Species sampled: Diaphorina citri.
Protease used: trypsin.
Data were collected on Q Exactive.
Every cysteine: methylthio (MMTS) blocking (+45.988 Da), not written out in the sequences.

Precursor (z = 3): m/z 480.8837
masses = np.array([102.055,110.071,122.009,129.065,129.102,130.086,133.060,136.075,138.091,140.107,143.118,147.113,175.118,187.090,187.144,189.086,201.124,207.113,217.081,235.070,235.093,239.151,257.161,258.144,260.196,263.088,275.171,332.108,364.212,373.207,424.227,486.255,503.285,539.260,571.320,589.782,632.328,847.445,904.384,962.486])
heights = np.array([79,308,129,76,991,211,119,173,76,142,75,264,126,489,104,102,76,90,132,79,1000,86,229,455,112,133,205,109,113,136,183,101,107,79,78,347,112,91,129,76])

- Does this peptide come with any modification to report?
  No.

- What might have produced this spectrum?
  CLTDDSKELDQK (prob. 0.99)

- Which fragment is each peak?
  m/z 102.06: immonium E
m/z 122.01: a1
m/z 129.10: y1-18
m/z 130.09: y1-17
m/z 138.09: y2^2
m/z 147.11: y1
m/z 187.09: y3-17^2
m/z 189.09: TD-28 internal
m/z 217.08: TD internal
m/z 235.09: a2
m/z 257.16: y2-18
m/z 258.14: y2-17
m/z 263.09: b2
m/z 275.17: y2
m/z 332.11: TDD internal
m/z 424.23: y7^2
m/z 486.26: y4-17
m/z 503.29: y4
m/z 539.26: y9^2
m/z 589.78: y10^2
m/z 632.33: y5
m/z 847.45: y7
m/z 962.49: y8

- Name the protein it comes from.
  Uncharacterized protein LOC103505149 isoform X1 (LOC103505149, A0A3Q0IJK0), residues 24 to 35.